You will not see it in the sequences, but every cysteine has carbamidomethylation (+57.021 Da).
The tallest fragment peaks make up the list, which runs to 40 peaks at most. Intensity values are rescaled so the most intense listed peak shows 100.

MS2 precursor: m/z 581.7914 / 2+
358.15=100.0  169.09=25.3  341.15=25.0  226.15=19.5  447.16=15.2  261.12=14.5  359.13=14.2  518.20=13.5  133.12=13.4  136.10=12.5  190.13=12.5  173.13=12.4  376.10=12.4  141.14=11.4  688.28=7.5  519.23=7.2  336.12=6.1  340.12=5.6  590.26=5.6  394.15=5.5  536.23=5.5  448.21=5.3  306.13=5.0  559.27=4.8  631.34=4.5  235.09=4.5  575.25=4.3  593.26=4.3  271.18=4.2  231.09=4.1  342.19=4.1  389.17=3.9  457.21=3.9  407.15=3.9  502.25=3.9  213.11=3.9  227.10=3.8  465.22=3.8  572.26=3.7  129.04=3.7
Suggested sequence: ETYAALGVPAGN [0.99]
PTMs: none
Chemical formula: C51H79N13O18
Calculated monoisotopic mass: 1161.5666 Da
Explained intensity: 68%
Bonds covered: 9 of 11
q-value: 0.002
Source protein: Phycobilisome protein (Tery_0984, Q117G0)
Residues: 115-126
Specificity: one end was not made by the enzyme
Explained peaks:
358.15  y4+
341.15  y4-NH3+
447.16  b4-H2O+
261.12  y3+
359.13  y4+ M+1
518.20  b5-H2O+
133.12  y1+
136.10  immonium Y
190.13  y2+
173.13  y2-NH3+
376.10  b3-H2O+
688.28  b7-H2O+
340.12  y4-H2O+
394.15  b3+
536.23  b5+
631.34  b6-H2O+
231.09  b2+
457.21  y5+
213.11  b2-H2O+
465.22  b4+

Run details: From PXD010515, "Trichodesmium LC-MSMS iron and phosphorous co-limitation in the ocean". The origin of the sample is Trichodesmium erythraeum IMS101. Sample conditions: strain: IMS101. Proteolytic enzyme: trypsin. The spectra were recorded on Orbitrap Fusion. Low-resolution MS/MS; allow 0.5 m/z on fragment masses.